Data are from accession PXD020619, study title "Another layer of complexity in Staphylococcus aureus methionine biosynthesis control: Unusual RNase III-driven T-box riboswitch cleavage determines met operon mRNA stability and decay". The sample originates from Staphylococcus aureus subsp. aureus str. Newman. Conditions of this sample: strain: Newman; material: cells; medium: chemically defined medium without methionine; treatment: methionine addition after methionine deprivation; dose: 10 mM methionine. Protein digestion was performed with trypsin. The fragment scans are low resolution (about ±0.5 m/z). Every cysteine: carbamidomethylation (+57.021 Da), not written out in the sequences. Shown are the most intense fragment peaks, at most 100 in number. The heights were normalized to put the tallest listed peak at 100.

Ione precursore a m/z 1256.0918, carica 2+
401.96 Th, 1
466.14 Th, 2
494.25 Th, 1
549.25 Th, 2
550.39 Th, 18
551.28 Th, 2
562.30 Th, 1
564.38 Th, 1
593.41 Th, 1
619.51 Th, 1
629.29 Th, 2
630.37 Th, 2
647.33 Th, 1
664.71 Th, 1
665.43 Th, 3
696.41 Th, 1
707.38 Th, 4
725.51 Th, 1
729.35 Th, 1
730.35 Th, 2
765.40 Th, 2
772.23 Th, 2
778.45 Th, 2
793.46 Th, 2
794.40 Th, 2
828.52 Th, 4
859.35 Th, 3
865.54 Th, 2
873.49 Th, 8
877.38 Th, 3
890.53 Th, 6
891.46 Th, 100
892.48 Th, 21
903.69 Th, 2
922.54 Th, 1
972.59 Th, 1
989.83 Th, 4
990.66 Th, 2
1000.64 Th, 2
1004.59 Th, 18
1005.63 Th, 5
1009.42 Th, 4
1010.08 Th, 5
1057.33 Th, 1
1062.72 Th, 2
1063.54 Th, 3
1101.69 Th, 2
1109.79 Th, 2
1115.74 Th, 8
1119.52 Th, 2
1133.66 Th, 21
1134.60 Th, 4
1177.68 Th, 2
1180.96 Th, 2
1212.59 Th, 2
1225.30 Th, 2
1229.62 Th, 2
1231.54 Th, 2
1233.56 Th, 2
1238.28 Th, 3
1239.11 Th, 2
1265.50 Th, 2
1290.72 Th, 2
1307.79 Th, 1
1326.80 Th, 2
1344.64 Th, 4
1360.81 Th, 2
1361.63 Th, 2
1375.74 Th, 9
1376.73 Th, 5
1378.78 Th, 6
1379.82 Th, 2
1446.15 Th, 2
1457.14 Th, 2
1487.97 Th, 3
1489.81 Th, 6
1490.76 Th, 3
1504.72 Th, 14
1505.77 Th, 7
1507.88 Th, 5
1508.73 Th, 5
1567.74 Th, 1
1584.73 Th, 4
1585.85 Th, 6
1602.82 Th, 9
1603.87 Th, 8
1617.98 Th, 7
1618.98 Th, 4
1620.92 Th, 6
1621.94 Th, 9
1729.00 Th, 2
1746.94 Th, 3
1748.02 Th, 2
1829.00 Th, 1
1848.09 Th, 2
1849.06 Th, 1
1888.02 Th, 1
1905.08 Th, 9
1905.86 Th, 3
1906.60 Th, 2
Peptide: YTNDLGTEIEEIEIPEDHLDR(+10) (almost certain)
Modified residues: a heavy SILAC label on R21
Elemental formula: C101[13C]6H165N23[15N]4O42
Theoretical neutral mass: 2510.1688 Da
Explained intensity: 64%
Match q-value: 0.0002
Protein match: Elongation factor G (fusA, A6QEJ9)
Protein positions: 186-206
Order not fixed by the main ion series: Y1-L5, G6-T7, E11-I12, P15-E16, H18-R21
Peak identities:
ion	m/z
y7+	891.46
y7+ 13C	892.48
y9+	1133.66
y8+	1004.59
y4+	550.39
y12+	1504.72
b14-H2O+	1602.82
y16+	1905.08
y11+	1375.74
y7-H2O+	873.49
y12+ 13C	1505.77
y13+	1617.98
b12+	1378.78
b14+	1620.92
b13-H2O+	1489.81
y11+ 13C	1376.73
b13+ 13C	1508.73
y8+ 13C	1005.63
b13+	1507.88
y9+ 13C	1134.60
y13+ 13C	1618.98
y14+	1746.94
y5+	665.43
b8-NH3+	877.38
y17-H2O++	1000.64
y4+ 13C	551.28
b10-NH3+	1119.52
y14+ 13C	1748.02
b12+ 13C	1379.82